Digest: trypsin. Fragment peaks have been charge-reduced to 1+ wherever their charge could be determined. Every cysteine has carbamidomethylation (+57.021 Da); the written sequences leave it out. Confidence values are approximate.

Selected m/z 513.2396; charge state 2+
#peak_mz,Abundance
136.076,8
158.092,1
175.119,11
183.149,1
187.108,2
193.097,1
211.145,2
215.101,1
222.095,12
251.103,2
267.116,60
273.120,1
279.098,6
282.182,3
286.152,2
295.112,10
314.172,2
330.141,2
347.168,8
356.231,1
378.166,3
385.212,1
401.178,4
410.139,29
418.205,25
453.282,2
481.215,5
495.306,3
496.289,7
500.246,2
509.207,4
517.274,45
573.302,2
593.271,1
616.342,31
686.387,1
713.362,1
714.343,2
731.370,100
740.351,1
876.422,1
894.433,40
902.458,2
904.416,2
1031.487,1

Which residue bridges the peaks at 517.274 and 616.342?
Subtraction gives 99.068, which matches the residue mass of valine (V) (99.068).

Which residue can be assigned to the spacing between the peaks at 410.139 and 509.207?
The distance between the peaks is 99.068, which fits the residue mass of valine (V), 99.068.

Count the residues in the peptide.
Residue count: 9.

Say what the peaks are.
175.119 = y1; 347.168 = y3; 418.205 = y4; 517.274 = y5; 616.342 = y6; 731.370 = y7; 894.433 = y8; 295.112 = b2; 410.139 = b3; 509.207 = b4; 158.092 = y1-NH3; 273.120 = y2-NH3; 330.141 = y3-NH3; 401.178 = y4-NH3; 500.246 = y5-NH3; 713.362 = y7-H2O; 714.343 = y7-NH3; 876.422 = y8-H2O; 267.116 = a2; 481.215 = a4; 187.108 = int. DV-CO; 215.101 = int. DV; 251.103 = int. YD-CO; 279.098 = int. YD; 314.172 = int. DVV; 378.166 = int. YDV; 385.212 = int. DVVA; 136.076 = imm(Y)

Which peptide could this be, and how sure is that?
MYDVVAGDR
How sure: 0.99